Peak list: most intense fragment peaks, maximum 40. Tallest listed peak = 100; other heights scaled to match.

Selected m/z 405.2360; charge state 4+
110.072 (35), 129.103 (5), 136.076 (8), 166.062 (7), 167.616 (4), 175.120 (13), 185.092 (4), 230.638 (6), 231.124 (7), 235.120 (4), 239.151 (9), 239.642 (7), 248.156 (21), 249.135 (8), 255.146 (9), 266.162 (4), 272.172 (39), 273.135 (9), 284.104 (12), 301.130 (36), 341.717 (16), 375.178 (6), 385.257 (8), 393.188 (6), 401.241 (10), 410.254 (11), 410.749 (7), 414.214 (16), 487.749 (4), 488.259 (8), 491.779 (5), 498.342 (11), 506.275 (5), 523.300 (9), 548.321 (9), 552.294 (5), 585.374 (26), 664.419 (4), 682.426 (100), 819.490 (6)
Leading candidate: KHGSIIYHPSILPR
Confidence: 99%
Mods: none
Organism: Homo sapiens
Order taken from the database: K1-H2, G3-I5
Annotation:
- y6, 682.426
- y2, 272.172
- internal-YH, 301.130
- immonium H, 110.072
- y5, 585.374
- internal-IYH, 414.214
- y6²⁺, 341.717
- y1, 175.120
- y4, 498.342
- y7-H2O²⁺, 401.241
- internal-YH-CO, 273.135
- y2-NH3, 255.146
- y9²⁺, 548.321
- b5, 523.300
- y3, 385.257
- immonium Y, 136.076
- b2-NH3, 249.135
- b4-NH3, 393.188
- y7, 819.490
- b5-NH3, 506.275
- y8²⁺, 491.779
- b2, 266.162
- internal-HP, 235.120
- y6-H2O, 664.419
- internal-PS, 185.092

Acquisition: This sample is of Homo sapiens origin. Tandem mass spectra were obtained by HCD.